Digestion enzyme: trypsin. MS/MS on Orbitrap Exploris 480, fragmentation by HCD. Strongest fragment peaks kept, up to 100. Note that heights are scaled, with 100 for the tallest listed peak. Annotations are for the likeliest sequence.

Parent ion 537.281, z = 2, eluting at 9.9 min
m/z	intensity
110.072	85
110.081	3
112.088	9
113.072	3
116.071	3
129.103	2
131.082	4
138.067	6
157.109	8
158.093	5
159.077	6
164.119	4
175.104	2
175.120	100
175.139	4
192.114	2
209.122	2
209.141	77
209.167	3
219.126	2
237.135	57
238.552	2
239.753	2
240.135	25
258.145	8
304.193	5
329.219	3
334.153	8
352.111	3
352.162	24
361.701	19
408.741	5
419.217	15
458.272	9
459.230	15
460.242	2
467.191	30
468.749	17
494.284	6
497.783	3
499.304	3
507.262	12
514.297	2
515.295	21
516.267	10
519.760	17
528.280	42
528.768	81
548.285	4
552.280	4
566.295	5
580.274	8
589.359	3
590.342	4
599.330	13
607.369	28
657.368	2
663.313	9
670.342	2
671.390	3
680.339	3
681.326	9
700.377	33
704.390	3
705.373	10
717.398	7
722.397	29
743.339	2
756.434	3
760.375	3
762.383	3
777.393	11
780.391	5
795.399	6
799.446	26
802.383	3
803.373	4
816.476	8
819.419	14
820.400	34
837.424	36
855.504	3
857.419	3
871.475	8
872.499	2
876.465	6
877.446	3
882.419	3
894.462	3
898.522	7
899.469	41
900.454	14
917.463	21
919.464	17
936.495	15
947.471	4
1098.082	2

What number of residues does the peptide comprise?
8 amino acid residues.

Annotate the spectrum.
y1 +R 175.12; y3 +YR 494.28; y4 +I 607.37; y5 +D 722.40; y5++ 361.70; y6 +D 837.42; y6++ 419.22; y7 +V 936.50; y7++ 468.75; b2 +HV 237.14; b3 +D 352.16; b4 +D 467.19; b5 +I 580.27; b6 +Y 743.34; y1-H2O 157.11; y1-NH3 158.09; y4-H2O 589.36; y4-NH3 590.34; y5-H2O 704.39; y5-NH3 705.37; y6-H2O 819.42; y6-NH3 820.40; y7-NH3 919.46; b2-H2O 219.13; b3-H2O 334.15; b7-NH3 882.42; a2 209.14; a5 552.28; p-NH3++ 528.77; internal DIYR 548.29; imm. H 110.07; imm. R-NH3 112.09

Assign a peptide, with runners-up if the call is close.
* HVDDIYRR | confident, 99%
Probably co-isolated: GTVVTGRVER, 2+, precursor 537.31. Ions: b2 159.08; b3 258.15; b7 671.39; y6 717.40; y7 816.48